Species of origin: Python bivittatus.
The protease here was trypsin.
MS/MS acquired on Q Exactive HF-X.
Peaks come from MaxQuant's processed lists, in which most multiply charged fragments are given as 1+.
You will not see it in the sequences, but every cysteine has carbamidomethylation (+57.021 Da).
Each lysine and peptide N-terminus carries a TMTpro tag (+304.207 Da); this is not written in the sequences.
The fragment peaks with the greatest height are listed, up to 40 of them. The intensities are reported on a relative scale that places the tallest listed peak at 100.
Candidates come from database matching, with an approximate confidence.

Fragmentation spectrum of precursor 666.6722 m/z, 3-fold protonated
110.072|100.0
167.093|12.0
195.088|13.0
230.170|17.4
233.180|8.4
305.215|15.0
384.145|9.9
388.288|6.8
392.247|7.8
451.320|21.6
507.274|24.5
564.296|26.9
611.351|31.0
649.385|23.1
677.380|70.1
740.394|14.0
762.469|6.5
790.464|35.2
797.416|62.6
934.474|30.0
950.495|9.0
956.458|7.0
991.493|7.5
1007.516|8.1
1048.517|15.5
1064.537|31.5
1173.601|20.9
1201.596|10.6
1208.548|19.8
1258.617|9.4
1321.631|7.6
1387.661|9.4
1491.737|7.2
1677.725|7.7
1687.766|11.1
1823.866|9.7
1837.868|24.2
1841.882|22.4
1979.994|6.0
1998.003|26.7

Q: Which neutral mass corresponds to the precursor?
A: 1996.995 Da, i.e. (m/z − 1.00728) × 3.

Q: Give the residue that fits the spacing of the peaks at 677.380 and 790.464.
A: The step is 113.084; leucine or isoleucine (L/I) has residue mass 113.084 and matches it.

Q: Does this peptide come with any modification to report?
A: No, nothing to report.

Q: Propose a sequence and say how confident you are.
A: {"SDGLICGGHGECK": "high, 99%"}

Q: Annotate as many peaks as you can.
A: {"imm. H": 110.07, "int(GH-CO)": 167.09, "int(GH)": 195.09, "intact tag": 305.22, "b1": 392.25, "y1": 451.32, "b2": 507.27, "b3": 564.30, "y2": 611.35, "a4": 649.39, "b4": 677.38, "y3": 740.39, "a5": 762.47, "b5": 790.46, "y4": 797.42, "y5": 934.47, "b6": 950.50, "y6": 991.49, "b7": 1007.52, "y7": 1048.52, "b8": 1064.54, "a9": 1173.60, "b9": 1201.60, "y8": 1208.55, "b10": 1258.62, "y9": 1321.63, "b11": 1387.66, "y11": 1491.74, "precursor": 1998.00}

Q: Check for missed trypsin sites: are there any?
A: No missed cleavages.

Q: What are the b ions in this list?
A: b1, b2, b3, b4, b5, b6, b7, b8, b9, b10 and b11.